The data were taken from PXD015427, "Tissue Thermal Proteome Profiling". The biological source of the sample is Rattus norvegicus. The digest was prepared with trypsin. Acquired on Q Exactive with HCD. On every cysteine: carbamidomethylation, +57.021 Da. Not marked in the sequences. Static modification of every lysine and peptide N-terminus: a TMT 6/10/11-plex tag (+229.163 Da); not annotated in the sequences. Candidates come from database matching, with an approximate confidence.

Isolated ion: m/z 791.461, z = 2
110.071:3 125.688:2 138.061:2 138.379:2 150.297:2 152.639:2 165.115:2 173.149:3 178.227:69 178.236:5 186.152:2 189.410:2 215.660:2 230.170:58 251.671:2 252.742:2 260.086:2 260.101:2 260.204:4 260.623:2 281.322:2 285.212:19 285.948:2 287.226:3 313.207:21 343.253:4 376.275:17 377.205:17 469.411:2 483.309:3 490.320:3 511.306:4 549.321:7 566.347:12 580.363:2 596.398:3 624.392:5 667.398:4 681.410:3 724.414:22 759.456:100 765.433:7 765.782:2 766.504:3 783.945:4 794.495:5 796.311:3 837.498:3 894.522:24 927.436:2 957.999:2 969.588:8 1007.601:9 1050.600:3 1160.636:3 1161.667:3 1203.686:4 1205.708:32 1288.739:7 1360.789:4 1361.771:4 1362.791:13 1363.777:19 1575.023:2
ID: M[Oxidation]PTLGLGTW[Trp->Kynurenin]K
Chance of being right: 0.90
Next best: none found
Modified residues: oxidation on M1 and oxidation to kynurenine on W9
Formula: C66[13C]8H122N14[15N]2O19S
Calculated monoisotopic mass: 1580.9002 Da
Share of listed intensity explained: 55%
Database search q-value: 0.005
Observed mass: 1580.907 Da
Residues whose order the peaks leave open: P2-T3
Fragment assignments: whole tag (230.170), y1 (376.275), b1 (377.205), b3-CH4SO (511.306), y2-NH3 (549.321), y2 (566.347), b4-CH4SO (624.392), y3 (667.398), b5-CH4SO (681.410), y4 (724.414), precursor-CH4SO^2 (759.456), b6-CH4SO (794.495), y5 (837.498), y6 (894.522), y7 (1007.601), y9 (1205.708)